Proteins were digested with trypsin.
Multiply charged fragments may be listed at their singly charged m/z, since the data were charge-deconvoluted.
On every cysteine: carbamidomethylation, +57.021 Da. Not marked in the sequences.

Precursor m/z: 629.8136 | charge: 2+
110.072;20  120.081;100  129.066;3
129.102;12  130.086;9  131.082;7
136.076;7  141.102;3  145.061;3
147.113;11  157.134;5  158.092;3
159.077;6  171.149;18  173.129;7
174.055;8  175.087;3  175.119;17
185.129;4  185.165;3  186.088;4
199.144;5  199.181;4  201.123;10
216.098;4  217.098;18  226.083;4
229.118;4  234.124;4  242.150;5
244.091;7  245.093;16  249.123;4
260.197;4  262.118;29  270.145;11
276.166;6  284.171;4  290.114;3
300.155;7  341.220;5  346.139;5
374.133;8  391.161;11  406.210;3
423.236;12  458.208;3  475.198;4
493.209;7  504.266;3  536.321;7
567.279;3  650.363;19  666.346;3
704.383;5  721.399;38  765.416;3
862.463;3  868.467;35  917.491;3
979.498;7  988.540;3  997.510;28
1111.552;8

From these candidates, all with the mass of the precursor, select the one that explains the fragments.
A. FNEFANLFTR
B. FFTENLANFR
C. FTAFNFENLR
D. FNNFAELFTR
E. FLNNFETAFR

Answer: A

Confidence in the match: secure, 99%
Assigned peaks: 175.119 (y1), 276.166 (y2), 423.236 (y3), 536.321 (y4), 650.363 (y5), 721.399 (y6), 868.467 (y7), 997.510 (y8), 1111.552 (y9), 262.118 (b2), 391.161 (b3), 158.092 (y1-NH3), 406.210 (y3-NH3), 979.498 (y8-H2O), 245.093 (b2-NH3), 374.133 (b3-NH3), 234.124 (a2), 186.088 (int AN), 216.098 (int NE-CO), 226.083 (int NE-H2O), 244.091 (int NE), 249.123 (int FT), 120.081 (imm. F)